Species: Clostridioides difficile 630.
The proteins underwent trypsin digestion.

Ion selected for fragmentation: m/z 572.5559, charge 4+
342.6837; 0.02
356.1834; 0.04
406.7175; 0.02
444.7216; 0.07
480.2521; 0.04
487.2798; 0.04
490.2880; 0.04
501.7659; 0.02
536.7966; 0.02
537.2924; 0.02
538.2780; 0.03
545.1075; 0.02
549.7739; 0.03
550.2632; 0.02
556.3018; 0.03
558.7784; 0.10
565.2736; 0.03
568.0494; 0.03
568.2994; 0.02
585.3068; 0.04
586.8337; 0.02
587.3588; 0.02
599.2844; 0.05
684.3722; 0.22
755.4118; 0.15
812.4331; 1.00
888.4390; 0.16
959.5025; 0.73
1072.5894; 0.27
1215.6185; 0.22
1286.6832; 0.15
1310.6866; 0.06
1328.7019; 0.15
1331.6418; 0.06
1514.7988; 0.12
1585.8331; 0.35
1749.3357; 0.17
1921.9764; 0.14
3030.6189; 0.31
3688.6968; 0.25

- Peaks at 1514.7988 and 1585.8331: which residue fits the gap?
  The step is 71.0343; alanine (A) has residue mass 71.0371 and matches it.

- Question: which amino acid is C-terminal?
  K = lysine.

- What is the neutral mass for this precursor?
  With 1.00728 as the proton mass, (m/z − 1.00728) × 4 = 2286.194 Da.

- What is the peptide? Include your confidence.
  HVHLSQADIDVLFGAGHELTK
Assignment confidence: near certain

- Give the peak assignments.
  356.1834 → b3-18
406.7175 → y8^2
444.7216 → b8^2
480.2521 → y9^2
487.2798 → b4
490.2880 → y4
536.7966 → y10^2
549.7739 → b10-18^2
550.2632 → b10-17^2
556.3018 → b5-18
558.7784 → b10^2
568.0494 → precursor-18^4
568.2994 → precursor-17^4
684.3722 → y6
755.4118 → y7
812.4331 → y8
888.4390 → b8
959.5025 → y9
1072.5894 → y10
1215.6185 → b11
1286.6832 → y12
1310.6866 → b12-18
1328.7019 → b12
1514.7988 → y14
1585.8331 → y15